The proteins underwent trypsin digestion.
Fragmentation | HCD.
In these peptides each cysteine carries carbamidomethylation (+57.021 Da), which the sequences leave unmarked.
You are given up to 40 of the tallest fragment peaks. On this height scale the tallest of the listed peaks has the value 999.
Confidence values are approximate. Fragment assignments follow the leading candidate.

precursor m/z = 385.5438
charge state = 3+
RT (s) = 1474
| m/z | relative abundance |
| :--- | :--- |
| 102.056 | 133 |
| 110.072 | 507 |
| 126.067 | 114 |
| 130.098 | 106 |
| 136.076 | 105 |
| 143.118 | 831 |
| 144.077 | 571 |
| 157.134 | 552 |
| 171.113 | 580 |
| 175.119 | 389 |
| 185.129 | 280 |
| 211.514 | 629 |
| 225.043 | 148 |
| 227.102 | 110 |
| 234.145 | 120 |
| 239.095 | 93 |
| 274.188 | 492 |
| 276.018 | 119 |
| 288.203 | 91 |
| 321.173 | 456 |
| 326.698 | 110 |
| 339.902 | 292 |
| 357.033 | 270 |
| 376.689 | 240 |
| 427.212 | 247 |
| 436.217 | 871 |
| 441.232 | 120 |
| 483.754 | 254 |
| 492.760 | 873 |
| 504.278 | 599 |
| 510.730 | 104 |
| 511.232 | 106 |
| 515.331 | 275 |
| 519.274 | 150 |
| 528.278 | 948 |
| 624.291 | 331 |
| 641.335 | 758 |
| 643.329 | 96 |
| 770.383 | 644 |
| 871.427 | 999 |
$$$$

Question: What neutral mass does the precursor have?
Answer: A neutral mass of 1153.610 Da follows from (m/z − 1.00728) × 3.

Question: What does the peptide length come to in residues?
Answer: 10 residues.

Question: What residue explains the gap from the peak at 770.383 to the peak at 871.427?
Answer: The peaks are 101.044 apart, matching threonine (T) with residue mass 101.048.

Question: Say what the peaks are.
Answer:
175.12 y1
274.19 y2
504.28 y4
641.34 y5
321.17 y5²⁺
770.38 y6
871.43 y7
436.22 y7²⁺
492.76 y8²⁺
528.28 y9²⁺
171.11 b2
376.69 y6-H2O²⁺
427.21 y7-H2O²⁺
483.75 y8-H2O²⁺
519.27 y9-H2O²⁺
143.12 a2
157.13 internal AI-CO
185.13 internal AI
102.06 imm(E)
110.07 imm(H)

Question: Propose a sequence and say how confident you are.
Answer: VAITEHTEVR (high, 99%)

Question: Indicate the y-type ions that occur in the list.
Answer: y1, y2, y4, y5, y6, y7, y8 and y9.

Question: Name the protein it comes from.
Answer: Abnormal spindle-like microcephaly-associated protein (ASPM, Q8IZT6), residues 588 to 597.

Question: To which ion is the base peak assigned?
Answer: m/z 871.427: y7, the last 7 residues (TEHTEVR), charge 1+.